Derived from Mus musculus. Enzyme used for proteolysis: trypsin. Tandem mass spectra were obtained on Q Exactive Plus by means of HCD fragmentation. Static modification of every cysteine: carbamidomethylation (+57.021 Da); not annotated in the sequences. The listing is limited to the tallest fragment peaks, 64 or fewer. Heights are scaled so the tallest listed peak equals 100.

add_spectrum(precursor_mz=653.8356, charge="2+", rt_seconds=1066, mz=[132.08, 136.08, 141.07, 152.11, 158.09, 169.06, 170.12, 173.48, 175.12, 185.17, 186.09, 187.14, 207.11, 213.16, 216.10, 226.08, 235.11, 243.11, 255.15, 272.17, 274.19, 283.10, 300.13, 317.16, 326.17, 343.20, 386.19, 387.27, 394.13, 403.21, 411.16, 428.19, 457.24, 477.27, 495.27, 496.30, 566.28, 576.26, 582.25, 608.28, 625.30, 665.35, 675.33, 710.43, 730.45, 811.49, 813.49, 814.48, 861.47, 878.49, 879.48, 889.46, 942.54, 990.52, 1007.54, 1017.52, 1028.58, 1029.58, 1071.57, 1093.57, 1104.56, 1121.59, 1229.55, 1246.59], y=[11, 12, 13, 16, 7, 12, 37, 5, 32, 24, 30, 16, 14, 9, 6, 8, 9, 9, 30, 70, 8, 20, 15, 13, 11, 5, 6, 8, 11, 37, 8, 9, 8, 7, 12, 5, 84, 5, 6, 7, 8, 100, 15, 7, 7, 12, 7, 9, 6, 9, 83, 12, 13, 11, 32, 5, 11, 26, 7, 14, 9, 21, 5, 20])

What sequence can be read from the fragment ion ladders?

Since the precursor at m/z 653.8356 has charge 2+, its neutral mass is 1305.657 Da.

Beginning at water plus a proton (19.018), read the y ions from the C-terminus:
y1 175.12: +156.10 = R
y2 272.17: +97.05 = P
y3 403.21: +131.04 = M
y4 566.28: +163.07 = Y
y5 665.35: +99.07 = V
y 879.48: +214.13 = a gap, perhaps L/I + T
y 1007.54: +128.06 = Q
y 1121.59: +114.05 = N
The last y ion falls 185.07 short of MH+, which corresponds to a gap, perhaps A + N, or G + Q

b series | from N-terminus | start H+ (1.007):
b2 186.09: +185.08 = a gap, perhaps A + N, or G + Q
b3 300.13: +114.04 = N
b4 428.19: +128.06 = Q

Reading, N- to C-terminus: [gap 185.08]NQ[gap 214.13]VYMPR (unresolved stretches are given as masses).

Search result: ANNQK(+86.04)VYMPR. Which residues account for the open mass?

AN weighs 185.080, for the gap of 185.08.
K(+86.04) weighs 214.132, for the gap of 214.13.
The whole peptide comes to 1305.650 Da, against 1305.657 measured.

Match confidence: 0.90
Peak annotations: 175.12 [y1], 272.17 [y2], 403.21 [y3], 566.28 [y4], 665.35 [y5], 879.48 [y6], 1007.54 [y7], 1121.59 [y8], 186.09 [b2], 300.13 [b3], 428.19 [b4], 255.15 [y2-NH3], 386.19 [y3-NH3], 990.52 [y7-NH3], 1104.56 [y8-NH3], 169.06 [b2-NH3], 283.10 [b3-NH3], 411.16 [b4-NH3], 625.30 [b5-NH3], 158.09 [a2], 243.11 [int(NQ)], 343.20 [int(QK(+86.04))], 457.24 [int(NQK(+86.04))], 477.27 [int(K(+86.04)VY)], 136.08 [imm. Y]